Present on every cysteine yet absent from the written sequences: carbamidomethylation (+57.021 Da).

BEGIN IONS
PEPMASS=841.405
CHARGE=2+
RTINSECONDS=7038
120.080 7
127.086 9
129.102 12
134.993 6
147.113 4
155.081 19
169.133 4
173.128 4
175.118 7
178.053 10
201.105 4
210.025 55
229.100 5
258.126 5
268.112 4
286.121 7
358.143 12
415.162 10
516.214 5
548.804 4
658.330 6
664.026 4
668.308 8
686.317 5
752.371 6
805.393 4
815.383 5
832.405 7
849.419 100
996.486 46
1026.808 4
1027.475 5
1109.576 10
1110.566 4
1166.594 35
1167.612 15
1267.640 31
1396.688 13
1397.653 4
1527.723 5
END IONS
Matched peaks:
ion	m/z
y1+	175.118
y7+	752.371
y8+	849.419
y9+	996.486
y10+	1109.576
y11+	1166.594
y12+	1267.640
y13+	1396.688
y14+	1527.723
b2+	155.081
b3+	286.121
b4+	415.162
b5+	516.214
b7+	686.317
b3-H2O+	268.112
b7-H2O+	668.308
b8-H2O+	815.383
a2+	127.086
a3+	258.126
parent-H2O++	832.405
internal PM-CO	201.105
internal PM	229.100
internal PME	358.143
imm F	120.080
Potential peptides: {"GPMETGLFPGSNATFR": 0.99}
PTMs: none
Backbone bonds with an ion: 9 of 15
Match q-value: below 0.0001
Protein: tRNA N(3)-cytidine methyltransferase METTL8, mitochondrial (METTL8, Q9H825)
Residues: 184-199
Protein's organism: Homo sapiens
Neutral mass: 1680.795 Da

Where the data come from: The study covers Homo sapiens and Mus musculus. Proteins were cut into peptides with trypsin. The experiment used Q Exactive as its mass spectrometer.